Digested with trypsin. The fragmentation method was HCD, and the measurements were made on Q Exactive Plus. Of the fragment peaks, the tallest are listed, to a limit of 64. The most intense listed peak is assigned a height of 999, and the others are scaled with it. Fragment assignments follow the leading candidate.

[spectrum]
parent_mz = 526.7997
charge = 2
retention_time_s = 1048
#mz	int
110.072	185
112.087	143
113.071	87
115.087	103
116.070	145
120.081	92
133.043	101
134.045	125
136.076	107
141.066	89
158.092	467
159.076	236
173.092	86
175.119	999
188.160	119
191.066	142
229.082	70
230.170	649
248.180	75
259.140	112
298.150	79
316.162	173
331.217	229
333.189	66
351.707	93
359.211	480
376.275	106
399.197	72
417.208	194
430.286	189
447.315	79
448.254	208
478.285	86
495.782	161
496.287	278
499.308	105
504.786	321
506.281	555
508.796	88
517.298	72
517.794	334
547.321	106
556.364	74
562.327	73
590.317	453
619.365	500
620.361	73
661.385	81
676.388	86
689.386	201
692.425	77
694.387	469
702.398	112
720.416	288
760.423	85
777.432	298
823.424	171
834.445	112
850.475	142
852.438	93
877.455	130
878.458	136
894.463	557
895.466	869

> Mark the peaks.
m/z 175.119: y1 +R
m/z 333.189: y3 +GT
m/z 547.321: y5 +LT
m/z 694.387: y6 +F
m/z 359.211: b1 +[TMT6plex]-E
m/z 506.281: b2 +F
m/z 619.365: b3 +L
m/z 720.416: b4 +T
m/z 777.432: b5 +G
m/z 158.092: y1-17
m/z 259.140: y2-17
m/z 316.162: y3-17
m/z 417.208: y4-17
m/z 676.388: y6-18
m/z 702.398: b4-18
m/z 331.217: a1
m/z 478.285: a2
m/z 517.794: precursor-18^2
m/z 141.066: int. TG-18
m/z 159.076: int. TG
m/z 112.087: immonium R-17
m/z 120.081: immonium F
m/z 230.170: cleaved tag

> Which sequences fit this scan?
[TMT6plex]-EFLTGTR
Reliability: very strong, 99%

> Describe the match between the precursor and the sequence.
Referenced to the computed m/z of 526.8005, the error is -1.6 ppm.

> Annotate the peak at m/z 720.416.
m/z 720.416 = b4; the first 4 residues (EFLT), charge 1+.

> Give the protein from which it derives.
Zinc finger CCCH-type containing, antiviral 1 (ZC3HAV1, A0A8V0ZRG1), residues 287 to 293; the same sequence is also encoded elsewhere (other genes: 1).

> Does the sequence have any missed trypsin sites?
There are none.